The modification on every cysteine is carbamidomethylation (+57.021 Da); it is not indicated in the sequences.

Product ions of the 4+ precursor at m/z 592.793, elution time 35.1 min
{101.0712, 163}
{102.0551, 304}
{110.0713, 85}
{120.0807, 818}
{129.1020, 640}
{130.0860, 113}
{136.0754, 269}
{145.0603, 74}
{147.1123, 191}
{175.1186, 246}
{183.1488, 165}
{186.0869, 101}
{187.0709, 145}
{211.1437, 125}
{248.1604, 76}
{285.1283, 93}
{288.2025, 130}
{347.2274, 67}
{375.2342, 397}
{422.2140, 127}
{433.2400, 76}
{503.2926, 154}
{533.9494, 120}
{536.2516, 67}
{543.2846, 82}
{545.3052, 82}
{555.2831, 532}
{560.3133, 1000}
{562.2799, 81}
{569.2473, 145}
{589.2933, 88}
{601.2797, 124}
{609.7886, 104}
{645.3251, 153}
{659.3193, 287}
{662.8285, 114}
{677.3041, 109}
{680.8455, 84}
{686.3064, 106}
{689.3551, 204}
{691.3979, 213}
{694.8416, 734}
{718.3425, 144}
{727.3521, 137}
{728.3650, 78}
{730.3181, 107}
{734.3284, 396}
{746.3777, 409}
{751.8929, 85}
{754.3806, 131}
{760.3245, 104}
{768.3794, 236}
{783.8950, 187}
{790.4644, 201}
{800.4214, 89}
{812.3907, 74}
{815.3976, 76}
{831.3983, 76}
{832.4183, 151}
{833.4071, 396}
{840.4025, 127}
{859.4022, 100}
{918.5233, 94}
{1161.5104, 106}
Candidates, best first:
* KVEEDEAGGRFVAFSGEGQSLR [confident]
Modifications: none
Theoretical neutral mass: 2367.1455 Da
Backbone bonds with an ion: 14 of 21
From protein: Ubiquitin recognition factor in ER-associated degradation protein 1 (UFD1, Q92890)
Protein positions: 280-301
Order taken from the database: K1-D5, A7-R10
Fragment annotation:
101.0712	imm. Q
102.0551	imm. E
120.0807	imm. F
145.0603	internal SG
175.1186	y1
186.0869	internal GQ
187.0709	internal GE
211.1437	b2-NH3
288.2025	y2
375.2342	y3
503.2926	y4
536.2516	b10++
543.2846	y5-NH3
560.3133	y5
601.2797	b5
609.7886	b11++
659.3193	b12++
689.3551	y6
694.8416	b13++
728.3650	y7-H2O
730.3181	b6
746.3777	y7
768.3794	b14++
815.3976	y8-H2O
831.3983	b16-H2O++
833.4071	y8
840.4025	b16++
Likely interfering peptide: LPLM[Oxidation]ECVQVTKDVTK (3+, m/z 592.98): y1 147.1123, y2 248.1604, y3 347.2274, y6 691.3979, y7 790.4644, b7 859.4022, y8 918.5233

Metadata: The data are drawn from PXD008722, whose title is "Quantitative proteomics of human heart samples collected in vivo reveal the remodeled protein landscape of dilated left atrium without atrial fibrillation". Sample from Homo sapiens. Sample details: material: right atrium biopsy; clinical group: mitral valve regurgitation; fraction: 3. Protease used: trypsin. Which instrument and fragmentation? Q Exactive and HCD.